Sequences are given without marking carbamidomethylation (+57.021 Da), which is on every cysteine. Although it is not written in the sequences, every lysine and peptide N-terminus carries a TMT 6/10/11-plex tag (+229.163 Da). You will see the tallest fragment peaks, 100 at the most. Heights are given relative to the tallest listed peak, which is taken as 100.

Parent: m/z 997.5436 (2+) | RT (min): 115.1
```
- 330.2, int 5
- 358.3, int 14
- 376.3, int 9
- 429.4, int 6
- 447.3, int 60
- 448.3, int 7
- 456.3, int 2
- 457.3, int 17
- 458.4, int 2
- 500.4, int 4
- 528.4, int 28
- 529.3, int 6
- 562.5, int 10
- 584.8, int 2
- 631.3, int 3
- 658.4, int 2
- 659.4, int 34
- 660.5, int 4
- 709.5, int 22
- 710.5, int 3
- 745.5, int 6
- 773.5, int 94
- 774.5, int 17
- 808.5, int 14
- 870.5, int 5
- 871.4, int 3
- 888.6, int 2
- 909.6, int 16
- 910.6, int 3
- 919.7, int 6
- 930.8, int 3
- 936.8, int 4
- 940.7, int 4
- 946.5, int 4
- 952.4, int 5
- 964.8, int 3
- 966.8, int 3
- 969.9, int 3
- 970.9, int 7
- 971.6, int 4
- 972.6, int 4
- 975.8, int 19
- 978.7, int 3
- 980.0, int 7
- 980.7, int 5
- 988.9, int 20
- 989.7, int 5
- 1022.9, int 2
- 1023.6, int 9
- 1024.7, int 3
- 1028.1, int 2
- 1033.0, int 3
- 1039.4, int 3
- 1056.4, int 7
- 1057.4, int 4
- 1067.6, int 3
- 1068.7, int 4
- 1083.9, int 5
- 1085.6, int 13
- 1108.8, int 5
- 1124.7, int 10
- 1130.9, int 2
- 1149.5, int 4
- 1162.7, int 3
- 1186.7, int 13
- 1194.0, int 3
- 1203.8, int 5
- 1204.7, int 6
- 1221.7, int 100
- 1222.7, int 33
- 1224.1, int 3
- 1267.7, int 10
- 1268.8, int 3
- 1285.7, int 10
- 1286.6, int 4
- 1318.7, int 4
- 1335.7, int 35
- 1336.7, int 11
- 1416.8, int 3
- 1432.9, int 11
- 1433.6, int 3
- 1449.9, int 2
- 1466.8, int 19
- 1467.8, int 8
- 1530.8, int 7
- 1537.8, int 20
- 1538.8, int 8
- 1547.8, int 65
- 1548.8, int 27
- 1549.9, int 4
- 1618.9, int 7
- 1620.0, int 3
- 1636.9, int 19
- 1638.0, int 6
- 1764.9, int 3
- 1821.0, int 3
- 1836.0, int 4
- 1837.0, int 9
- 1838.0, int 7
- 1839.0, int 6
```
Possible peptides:
1) QVAMNPTNTVFDAK (0.99)
Modified residues: only the fixed ones
Chemical formula: C82[13C]8H146N20[15N]2O26S
Precursor mass error: +0.9 ppm
Matched intensity: 81%
Bonds covered: 13 of 13
Source protein: Heat shock cognate 71 kDa protein (HSPA8, P11142)
Location: 58-71
Cleavage: one end was not made by the enzyme
Order not fixed by the main ion series: none
Fragment assignments: 330.2 a1; 358.3 b1; 376.3 y1; 447.3 y2; 448.3 y2 isotope; 457.3 b2; 458.4 b2 isotope; 500.4 a3; 528.4 b3; 529.3 b3 isotope; 562.5 y3; 659.4 b4; 660.5 b4 isotope; 709.5 y4; 710.5 y4 isotope; 745.5 a5; 773.5 b5; 774.5 b5 isotope; 808.5 y5; 870.5 b6; 871.4 b6 isotope; 909.6 y6; 910.6 y6 isotope; 971.6 b7; 988.9 p-H2O^2+; 1023.6 y7; 1024.7 y7 isotope; 1067.6 b8-H2O; 1068.7 b8-NH3; 1085.6 b8; 1124.7 y8; 1186.7 b9; 1203.8 y9-H2O; 1204.7 y9-NH3; 1221.7 y9; 1222.7 y9 isotope; 1267.7 b10-H2O; 1285.7 b10; 1286.6 b10 isotope; 1318.7 y10-NH3; 1335.7 y10; 1336.7 y10 isotope; 1432.9 b11; 1449.9 y11-NH3; 1466.8 y11; 1467.8 y11 isotope; 1530.8 b12-NH3; 1537.8 y12; 1538.8 y12 isotope; 1547.8 b12; 1548.8 b12 isotope; 1636.9 y13; 1638.0 y13 isotope

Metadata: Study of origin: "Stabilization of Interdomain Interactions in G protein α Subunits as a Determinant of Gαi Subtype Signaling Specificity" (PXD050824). Organism(s): Homo sapiens. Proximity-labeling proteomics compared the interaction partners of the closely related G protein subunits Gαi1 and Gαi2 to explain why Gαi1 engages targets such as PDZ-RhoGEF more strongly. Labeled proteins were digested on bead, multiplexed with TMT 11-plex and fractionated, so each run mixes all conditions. Proteins were cut into peptides with trypsin. The peptide ions were fragmented by CID; the mass spectrometer was Orbitrap Fusion. Fragment m/z values are accurate only to about 0.5.